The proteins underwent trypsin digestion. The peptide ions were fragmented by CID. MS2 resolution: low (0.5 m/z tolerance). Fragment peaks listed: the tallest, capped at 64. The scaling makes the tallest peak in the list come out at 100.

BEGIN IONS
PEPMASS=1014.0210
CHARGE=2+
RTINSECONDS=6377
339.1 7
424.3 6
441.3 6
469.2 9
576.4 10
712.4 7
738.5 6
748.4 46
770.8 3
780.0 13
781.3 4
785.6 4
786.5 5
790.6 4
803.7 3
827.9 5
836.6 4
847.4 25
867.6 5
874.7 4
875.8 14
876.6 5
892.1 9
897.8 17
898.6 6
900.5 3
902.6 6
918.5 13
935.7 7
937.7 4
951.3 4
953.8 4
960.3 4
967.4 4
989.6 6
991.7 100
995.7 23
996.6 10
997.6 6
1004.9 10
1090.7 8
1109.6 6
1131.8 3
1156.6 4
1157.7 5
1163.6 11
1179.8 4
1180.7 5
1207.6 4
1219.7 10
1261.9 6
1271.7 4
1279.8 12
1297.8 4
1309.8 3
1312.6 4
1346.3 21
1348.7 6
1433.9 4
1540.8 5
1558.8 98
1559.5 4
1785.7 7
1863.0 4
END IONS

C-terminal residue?
Lysine [K].

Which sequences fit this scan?
  QLNIPLEETAAVGDSLNDK 99%

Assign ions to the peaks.
b3-17 339.1
a4 441.3
b4 469.2
y5 576.4
y7 748.4
y15(2+) 780.0
b7-18 790.6
y16(2+) 836.6
y8 847.4
y9-18 900.5
y9 918.5
b8 937.7
y10 989.6
precursor-18(2+) 1004.9
y11 1090.7
b10 1109.6
b11-17 1163.6
b11 1180.7
y12 1219.7
b12-18 1261.9
b12 1279.8
y13 1348.7
b14-18 1433.9
y15-18 1540.8
y15 1558.8
b18-18 1863.0

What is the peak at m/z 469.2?
Assignment for m/z 469.2: b4, i.e. the first 4 residues (QLNI), charge 1+.